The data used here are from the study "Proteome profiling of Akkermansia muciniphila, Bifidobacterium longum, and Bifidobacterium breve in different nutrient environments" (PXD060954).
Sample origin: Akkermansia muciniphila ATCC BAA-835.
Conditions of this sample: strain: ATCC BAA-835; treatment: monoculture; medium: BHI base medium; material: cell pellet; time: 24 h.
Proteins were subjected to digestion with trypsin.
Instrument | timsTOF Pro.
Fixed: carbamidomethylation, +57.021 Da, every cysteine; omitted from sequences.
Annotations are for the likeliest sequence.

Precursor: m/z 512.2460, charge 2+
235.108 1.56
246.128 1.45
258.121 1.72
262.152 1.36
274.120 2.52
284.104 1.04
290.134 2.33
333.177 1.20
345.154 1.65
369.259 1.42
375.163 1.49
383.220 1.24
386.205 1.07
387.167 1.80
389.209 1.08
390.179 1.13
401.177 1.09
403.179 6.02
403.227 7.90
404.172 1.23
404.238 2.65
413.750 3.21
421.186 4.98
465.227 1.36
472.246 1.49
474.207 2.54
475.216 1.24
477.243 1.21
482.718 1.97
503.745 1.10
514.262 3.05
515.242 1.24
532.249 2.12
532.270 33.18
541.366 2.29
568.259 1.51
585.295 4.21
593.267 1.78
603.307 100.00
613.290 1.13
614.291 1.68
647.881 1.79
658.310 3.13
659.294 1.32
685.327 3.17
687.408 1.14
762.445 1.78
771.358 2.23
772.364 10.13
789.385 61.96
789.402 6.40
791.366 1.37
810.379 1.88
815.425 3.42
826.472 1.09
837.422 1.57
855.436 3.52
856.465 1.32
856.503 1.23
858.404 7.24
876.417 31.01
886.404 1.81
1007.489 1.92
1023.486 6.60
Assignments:
mz,ion
403.227,y3
532.270,y4
603.307,y5
789.385,y6
876.417,y7
235.108,b2
421.186,b3
386.205,y3-NH3
514.262,y4-H2O
515.242,y4-NH3
585.295,y5-H2O
772.364,y6-NH3
858.404,y7-H2O
403.179,b3-H2O
474.207,b4-H2O
1023.486,parent
258.121,internal-WA
345.154,internal-SWA
387.167,internal-WAE
Likeliest peptide: FSWAELDR (0.99)
Modifications: none; Molecular formula: C47H66N12O14; Theoretical neutral mass: 1022.4821 Da; Precursor error: -4.6 ppm; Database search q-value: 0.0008; Protein match: Pirin domain protein (Amuc_1827, B2UN34); Protein's organism: Akkermansia muciniphila; Termini: one end was not made by the enzyme